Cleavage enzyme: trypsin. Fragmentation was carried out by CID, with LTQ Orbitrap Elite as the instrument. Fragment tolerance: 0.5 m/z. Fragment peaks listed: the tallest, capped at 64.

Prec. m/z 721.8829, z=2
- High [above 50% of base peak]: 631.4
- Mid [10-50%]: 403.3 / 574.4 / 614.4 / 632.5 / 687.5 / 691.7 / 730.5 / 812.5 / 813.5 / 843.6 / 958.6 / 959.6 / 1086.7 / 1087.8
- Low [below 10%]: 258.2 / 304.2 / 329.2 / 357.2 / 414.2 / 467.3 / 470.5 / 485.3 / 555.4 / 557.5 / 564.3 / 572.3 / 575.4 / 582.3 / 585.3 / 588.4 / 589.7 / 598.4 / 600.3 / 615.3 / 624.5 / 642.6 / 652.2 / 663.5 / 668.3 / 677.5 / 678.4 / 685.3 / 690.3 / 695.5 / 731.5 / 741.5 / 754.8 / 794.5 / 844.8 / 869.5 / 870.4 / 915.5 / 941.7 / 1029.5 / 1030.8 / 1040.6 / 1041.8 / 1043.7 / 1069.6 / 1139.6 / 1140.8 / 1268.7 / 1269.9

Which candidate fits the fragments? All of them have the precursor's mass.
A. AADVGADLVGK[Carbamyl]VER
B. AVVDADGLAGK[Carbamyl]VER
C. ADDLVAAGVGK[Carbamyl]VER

AADVGADLVGK[Carbamyl]VER, option A.

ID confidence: strong, 90%
Annotated peaks: y2 at 304.2, y3 at 403.3, y4 at 574.4, y5 at 631.4, y6 at 730.5, y7 at 843.6, y8 at 958.6, y9 at 1029.5, y10 at 1086.7, b3 at 258.2, b4 at 357.2, b5 at 414.2, b6 at 485.3, b7 at 600.3, b9 at 812.5, b10 at 869.5, b11 at 1040.6, b12 at 1139.6, b13 at 1268.7, y4-NH3 at 557.5, y5-NH3 at 614.4, y10-NH3 at 1069.6, b6-H2O at 467.3, b7-H2O at 582.3, b8-H2O at 695.5, b9-H2O at 794.5, a4 at 329.2, y4 isotope at 575.4, y5-NH3 isotope at 615.3, y5 isotope at 632.5, y6 isotope at 731.5, b9 isotope at 813.5, y7 isotope at 844.8, b10 isotope at 870.4, y8 isotope at 959.6, b11 isotope at 1041.8, y10 isotope at 1087.8, b12 isotope at 1140.8